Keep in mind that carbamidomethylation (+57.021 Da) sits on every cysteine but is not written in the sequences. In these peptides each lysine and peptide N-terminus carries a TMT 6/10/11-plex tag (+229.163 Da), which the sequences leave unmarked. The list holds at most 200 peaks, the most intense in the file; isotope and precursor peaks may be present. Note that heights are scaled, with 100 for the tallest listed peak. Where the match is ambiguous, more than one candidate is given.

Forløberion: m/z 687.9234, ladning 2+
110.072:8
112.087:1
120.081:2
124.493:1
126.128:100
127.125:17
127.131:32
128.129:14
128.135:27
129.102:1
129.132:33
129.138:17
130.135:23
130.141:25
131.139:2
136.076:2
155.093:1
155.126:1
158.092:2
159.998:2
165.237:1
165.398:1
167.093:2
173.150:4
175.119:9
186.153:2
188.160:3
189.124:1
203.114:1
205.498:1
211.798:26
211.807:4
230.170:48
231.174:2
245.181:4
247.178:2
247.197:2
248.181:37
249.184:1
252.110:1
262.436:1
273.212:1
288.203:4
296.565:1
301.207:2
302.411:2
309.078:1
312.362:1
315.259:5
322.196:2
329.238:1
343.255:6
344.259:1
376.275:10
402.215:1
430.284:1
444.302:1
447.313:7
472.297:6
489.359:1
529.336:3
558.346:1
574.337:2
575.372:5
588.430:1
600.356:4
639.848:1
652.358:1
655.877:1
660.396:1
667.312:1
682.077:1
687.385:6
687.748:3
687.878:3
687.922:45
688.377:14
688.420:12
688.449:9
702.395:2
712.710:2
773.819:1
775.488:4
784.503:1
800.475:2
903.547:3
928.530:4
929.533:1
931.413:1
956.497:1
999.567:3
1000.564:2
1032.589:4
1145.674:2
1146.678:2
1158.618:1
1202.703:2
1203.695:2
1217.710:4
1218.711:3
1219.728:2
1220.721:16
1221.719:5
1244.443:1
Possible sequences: {"LEQSLQAK": "high, 99%"}
Modified residues: only the fixed ones; Chemical formula: C55[13C]8H109N13[15N]2O18; Calculated monoisotopic mass: 1373.8284 Da; Mass error: +2.8 ppm; Explained intensity: 66%; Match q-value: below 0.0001; Protein's organism: Synechococcus elongatus; Residues the ladder does not order: S4-L5
Assigned peaks: {"126.128": "tag reporter", "127.125": "tag reporter", "127.131": "tag reporter", "128.129": "tag reporter", "128.135": "tag reporter", "129.132": "tag reporter", "129.138": "tag reporter", "130.135": "tag reporter", "130.141": "tag reporter", "131.139": "tag reporter", "230.170": "tag ion", "231.174": "tag ion M+1", "315.259": "a1+", "343.255": "b1+", "344.259": "b1+ M+1", "376.275": "y1+", "430.284": "y2-NH3+", "444.302": "a2+", "447.313": "y2+", "472.297": "b2+", "558.346": "y3-NH3+", "575.372": "y3+", "600.356": "b3+", "687.922": "p++", "688.420": "p++ M+1", "775.488": "y5+", "800.475": "b5+", "903.547": "y6+", "928.530": "b6+", "929.533": "b6+ M+1", "999.567": "b7+", "1000.564": "b7+ M+1", "1032.589": "y7+"}

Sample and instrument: Organism(s): Synechococcus elongatus PCC 7942 = FACHB-805. Conditions of this sample: strain: PCC 7942; method: TMT labelling, nanoLC-MS/MS Q Exactive HF-X, HCD DDA; mixed conditions: uninduced, 2 h induced, 4 h induced degron system (3 replicates each). enzyme=trypsin.